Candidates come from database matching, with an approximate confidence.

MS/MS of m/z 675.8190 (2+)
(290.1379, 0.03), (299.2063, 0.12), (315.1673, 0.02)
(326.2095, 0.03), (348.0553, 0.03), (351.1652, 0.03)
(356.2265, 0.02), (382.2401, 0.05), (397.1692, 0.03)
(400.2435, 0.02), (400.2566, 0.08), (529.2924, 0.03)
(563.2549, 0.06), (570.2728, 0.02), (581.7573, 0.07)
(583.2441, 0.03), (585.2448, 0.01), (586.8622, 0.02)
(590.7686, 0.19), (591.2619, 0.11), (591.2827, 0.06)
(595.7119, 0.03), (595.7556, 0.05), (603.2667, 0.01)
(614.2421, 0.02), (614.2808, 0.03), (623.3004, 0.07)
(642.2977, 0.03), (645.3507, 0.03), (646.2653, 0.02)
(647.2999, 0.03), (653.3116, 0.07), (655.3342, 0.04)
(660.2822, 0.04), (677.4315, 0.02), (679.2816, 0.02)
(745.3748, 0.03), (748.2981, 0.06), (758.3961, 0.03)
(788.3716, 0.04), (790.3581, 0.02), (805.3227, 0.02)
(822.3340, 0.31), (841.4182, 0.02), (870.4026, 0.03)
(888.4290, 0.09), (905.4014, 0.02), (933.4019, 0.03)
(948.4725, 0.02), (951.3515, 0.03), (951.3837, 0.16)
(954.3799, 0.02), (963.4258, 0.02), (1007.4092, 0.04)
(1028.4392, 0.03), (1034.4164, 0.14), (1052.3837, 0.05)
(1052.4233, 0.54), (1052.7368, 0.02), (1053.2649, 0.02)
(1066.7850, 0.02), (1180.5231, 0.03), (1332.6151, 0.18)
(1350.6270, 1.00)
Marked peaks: y4 = 563.2549; y7 +GSD = 822.3340; y8 +E = 951.3837; y9 +T = 1052.4233; y10 +K = 1180.5231; y10^2 = 590.7686; b2 +[+57.0215]-LK = 299.2063; b3 +T = 400.2566; b4 +E = 529.2924; b7 +GSD = 788.3716; y5-18 = 660.2822; y6-17 = 748.2981; y7-17 = 805.3227; y9-18 = 1034.4164; y10-18^2 = 581.7573; b3-18 = 382.2401; b6-18 = 655.3342; precursor = 1350.6270
Candidate peptides:
- [+57.0215]-LKTEGSDLC[+57.0215]DR (likely, 80%)
- other (long shot, 20%)
Observed mass: 1349.623 Da

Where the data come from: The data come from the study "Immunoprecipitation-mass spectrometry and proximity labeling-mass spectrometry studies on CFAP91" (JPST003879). The biological source of the sample is Mus musculus. Sample details: method: nanoLC-MS/MS, timsTOF Pro. Proteins were cut into peptides with trypsin.